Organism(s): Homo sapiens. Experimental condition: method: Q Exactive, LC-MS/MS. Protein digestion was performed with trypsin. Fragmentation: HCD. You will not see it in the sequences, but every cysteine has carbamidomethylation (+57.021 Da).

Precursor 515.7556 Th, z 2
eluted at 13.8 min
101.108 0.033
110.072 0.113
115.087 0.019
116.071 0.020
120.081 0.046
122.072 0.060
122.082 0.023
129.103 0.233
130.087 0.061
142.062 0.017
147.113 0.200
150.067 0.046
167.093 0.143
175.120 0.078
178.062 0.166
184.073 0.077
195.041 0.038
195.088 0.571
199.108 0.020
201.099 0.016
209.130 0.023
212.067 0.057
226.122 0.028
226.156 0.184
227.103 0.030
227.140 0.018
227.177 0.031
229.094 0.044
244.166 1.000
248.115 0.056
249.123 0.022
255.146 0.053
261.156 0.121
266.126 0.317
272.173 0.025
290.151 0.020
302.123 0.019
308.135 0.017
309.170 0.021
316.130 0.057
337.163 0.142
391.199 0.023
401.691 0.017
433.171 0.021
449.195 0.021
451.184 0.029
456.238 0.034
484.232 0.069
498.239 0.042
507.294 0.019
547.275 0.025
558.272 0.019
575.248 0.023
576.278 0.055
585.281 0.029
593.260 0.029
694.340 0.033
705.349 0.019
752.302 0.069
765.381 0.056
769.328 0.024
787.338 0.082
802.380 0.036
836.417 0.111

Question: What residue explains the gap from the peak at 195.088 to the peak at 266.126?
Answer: It works out to 71.038, which fits alanine (A) (residue mass 71.037).

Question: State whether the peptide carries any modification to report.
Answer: The answer is no.

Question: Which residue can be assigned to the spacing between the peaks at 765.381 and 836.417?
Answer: The spacing comes out at 71.036. That corresponds to alanine (A), residue mass 71.037.

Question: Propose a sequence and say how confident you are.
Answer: GHAAFTSDPK [0.99]

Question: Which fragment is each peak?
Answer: Imm-K = 101.108, Imm-H = 110.072, Imm-F = 120.081, y1-H2O = 129.103, y1-NH3 = 130.087, y1 = 147.113, a2 = 167.093, b2 = 195.088, y2-H2O = 226.156, y2-NH3 = 227.140, y2 = 244.166, b3-H2O = 248.115, int. FT = 249.123, b3 = 266.126, int. AAF = 290.151, a4 = 309.170, b4 = 337.163, int. AAFT = 391.199, int. FTSD = 451.184, a5 = 456.238, b5 = 484.232, y5 = 547.275, b6 = 585.281, y6 = 694.340, y7 = 765.381, b8-H2O = 769.328, b8 = 787.338, y8 = 836.417

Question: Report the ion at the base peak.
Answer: The ion y2 accounts for m/z 244.166: the last 2 residues (PK), charge 1+.